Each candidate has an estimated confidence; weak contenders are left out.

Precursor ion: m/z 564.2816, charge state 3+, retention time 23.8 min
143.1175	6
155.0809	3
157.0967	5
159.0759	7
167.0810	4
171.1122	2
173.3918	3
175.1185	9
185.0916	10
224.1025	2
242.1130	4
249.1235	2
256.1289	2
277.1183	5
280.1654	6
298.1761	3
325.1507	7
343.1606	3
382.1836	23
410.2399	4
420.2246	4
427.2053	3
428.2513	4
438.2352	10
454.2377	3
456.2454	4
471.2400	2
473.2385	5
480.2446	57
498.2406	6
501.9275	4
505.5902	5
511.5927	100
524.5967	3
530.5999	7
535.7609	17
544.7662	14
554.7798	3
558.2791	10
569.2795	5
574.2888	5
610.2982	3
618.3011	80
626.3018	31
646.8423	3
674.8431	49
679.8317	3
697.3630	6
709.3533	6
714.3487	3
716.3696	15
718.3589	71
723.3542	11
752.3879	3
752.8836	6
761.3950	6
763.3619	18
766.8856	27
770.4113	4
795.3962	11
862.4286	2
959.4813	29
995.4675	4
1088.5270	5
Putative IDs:
1. TGPSLFEPVHGAAHDR: confident
PTMs: none; Chemical formula: C74H111N23O23; Monoisotopic mass: 1689.8223 Da; Precursor error: +0.4 ppm; Backbone bonds with an ion: 14 of 15; Protein: 3-isopropylmalate dehydrogenase (leuB, A0A0D8FWL2); Protein positions: 266-281; Species: Ferrimicrobium acidiphilum; Stretches of unproven order: H14-D15
Peak annotations:
mz,ion
155.0809,internal GP
157.0967,internal PS-CO
159.0759,b2
167.0810,internal PS-H2O
175.1185,y1
185.0916,internal PS
224.1025,internal GPS-H2O
242.1130,internal GPS
249.1235,internal FE-CO
256.1289,b3
277.1183,internal FE
280.1654,internal PSL-H2O
298.1761,internal PSL
325.1507,b4-H2O
343.1606,b4
382.1836,y7++
427.2053,y3
428.2513,a5
438.2352,b5-H2O
456.2454,b5
471.2400,y9-H2O++
473.2385,internal FEPV
480.2446,y9++
498.2406,y4
511.5927,y14+++
530.5999,y15+++
535.7609,y10-H2O++
544.7662,y10++
558.2791,precursor-H2O+++
569.2795,y5
574.2888,internal PSLFE
618.3011,y11++
626.3018,y6
674.8431,y12++
709.3533,y13-H2O++
714.3487,b7-H2O
718.3589,y13++
763.3619,y7
766.8856,y14++
795.3962,y15++
862.4286,y8
959.4813,y9
1088.5270,y10

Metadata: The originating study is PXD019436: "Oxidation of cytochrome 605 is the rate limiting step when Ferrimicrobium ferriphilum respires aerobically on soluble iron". Organism: Ferrimicrobium acidiphilum DSM 19497. Recorded for this sample: run type: fraction series; strain: DSM 19497; material: cells; fraction: basic reverse phase fraction 08. Protein digestion was performed with trypsin. The instrument was Orbitrap Fusion, and the fragmentation method was HCD.